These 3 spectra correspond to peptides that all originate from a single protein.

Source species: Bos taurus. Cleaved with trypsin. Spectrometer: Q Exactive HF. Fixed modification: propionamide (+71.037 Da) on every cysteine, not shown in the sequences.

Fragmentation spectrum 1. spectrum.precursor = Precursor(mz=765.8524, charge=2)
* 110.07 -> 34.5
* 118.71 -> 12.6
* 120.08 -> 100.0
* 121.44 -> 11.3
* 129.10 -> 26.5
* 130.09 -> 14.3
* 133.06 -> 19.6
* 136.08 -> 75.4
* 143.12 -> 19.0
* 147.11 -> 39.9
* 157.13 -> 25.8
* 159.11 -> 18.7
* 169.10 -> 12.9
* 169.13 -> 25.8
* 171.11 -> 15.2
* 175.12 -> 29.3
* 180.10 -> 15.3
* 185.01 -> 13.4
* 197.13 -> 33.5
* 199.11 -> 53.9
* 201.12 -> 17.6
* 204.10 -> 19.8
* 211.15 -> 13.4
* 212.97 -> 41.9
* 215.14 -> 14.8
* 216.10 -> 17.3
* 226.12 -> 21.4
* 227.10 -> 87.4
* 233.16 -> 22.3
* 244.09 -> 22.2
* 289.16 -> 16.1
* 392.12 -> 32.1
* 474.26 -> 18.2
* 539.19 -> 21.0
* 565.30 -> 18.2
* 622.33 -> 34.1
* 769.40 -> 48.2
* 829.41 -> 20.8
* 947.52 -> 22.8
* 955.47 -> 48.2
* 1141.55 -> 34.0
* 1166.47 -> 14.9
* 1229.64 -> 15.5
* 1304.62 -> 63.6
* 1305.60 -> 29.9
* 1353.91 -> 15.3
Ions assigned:
y1	175.12
y2	289.16
y4	565.30
y5	622.33
y6	769.40
y7	955.47
y9	1141.55
y10	1304.62
b2	227.10
a2	199.11
F immonium	120.08
Y immonium	136.08
Rank 1: PEYGEWFGYLNR, confident, 99%

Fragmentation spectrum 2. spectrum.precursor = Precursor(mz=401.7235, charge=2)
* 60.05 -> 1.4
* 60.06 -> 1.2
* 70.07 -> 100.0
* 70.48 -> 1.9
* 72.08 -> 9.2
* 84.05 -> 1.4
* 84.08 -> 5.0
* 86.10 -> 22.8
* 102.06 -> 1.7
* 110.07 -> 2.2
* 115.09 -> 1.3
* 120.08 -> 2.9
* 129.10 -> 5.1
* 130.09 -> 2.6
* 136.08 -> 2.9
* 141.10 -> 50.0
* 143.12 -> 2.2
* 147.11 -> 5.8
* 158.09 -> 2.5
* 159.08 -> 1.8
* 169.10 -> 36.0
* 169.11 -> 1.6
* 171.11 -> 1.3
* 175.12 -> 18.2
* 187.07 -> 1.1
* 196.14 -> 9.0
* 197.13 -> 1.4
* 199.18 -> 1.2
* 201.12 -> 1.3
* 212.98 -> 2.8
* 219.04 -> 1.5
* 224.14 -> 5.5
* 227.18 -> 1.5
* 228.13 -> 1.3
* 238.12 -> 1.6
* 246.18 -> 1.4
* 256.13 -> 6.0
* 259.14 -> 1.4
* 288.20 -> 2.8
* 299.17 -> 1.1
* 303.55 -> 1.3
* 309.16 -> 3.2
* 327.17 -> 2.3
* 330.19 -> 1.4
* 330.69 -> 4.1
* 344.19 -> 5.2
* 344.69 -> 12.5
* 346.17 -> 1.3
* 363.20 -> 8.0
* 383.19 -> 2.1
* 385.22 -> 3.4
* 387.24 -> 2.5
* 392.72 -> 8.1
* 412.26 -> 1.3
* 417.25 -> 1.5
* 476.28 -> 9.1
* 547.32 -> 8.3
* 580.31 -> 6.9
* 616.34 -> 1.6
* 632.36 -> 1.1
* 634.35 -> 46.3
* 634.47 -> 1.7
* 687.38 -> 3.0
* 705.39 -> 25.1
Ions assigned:
y1	175.12
y3	363.20
y4	476.28
y5	547.32
y6	634.35
y7	705.39
b2	169.10
b3	256.13
b4	327.17
y1-NH3	158.09
y2-NH3	259.14
y3-NH3	346.17
y6-H2O	616.34
y7-H2O	687.38
y7-H2O++	344.19
b3-H2O	238.12
b4-H2O	309.16
a2	141.10
a3	228.13
a4	299.17
parent-H2O++	392.72
internal AS	159.08
internal LS	201.12
S immonium	60.05
P immonium	70.07
L/I immonium	86.10
Rank 1: PASALSTR, confident, 99%

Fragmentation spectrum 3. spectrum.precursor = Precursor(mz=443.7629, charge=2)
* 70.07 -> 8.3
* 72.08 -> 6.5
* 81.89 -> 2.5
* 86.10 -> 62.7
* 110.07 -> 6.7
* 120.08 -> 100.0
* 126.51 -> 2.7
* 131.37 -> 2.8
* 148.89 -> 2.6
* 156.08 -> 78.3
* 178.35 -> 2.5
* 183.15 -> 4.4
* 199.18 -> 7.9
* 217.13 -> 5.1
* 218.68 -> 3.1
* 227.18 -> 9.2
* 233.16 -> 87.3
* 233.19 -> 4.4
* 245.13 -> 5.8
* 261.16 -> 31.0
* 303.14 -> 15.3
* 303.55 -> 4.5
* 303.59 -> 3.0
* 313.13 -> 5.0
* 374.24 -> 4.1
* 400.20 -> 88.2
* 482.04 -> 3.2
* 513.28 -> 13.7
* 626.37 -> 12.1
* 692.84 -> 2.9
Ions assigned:
y1	156.08
y2	303.14
y3	400.20
y4	513.28
y5	626.37
b2	261.16
b3	374.24
a2	233.16
internal LL-CO	199.18
internal PF-CO	217.13
internal LL	227.18
internal PF	245.13
P immonium	70.07
L/I immonium	86.10
H immonium	110.07
F immonium	120.08
Rank 1: FLLLPFH, confident, 98%

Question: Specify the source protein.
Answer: N-acylglucosamine 2-epimerase (RENBP, Q2KIS1).

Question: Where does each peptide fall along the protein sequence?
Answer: FLLLPFH (276-282), PEYGEWFGYLNR (353-364), PASALSTR (403-410).

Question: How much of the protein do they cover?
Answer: Covered residues: 27/422 (6%).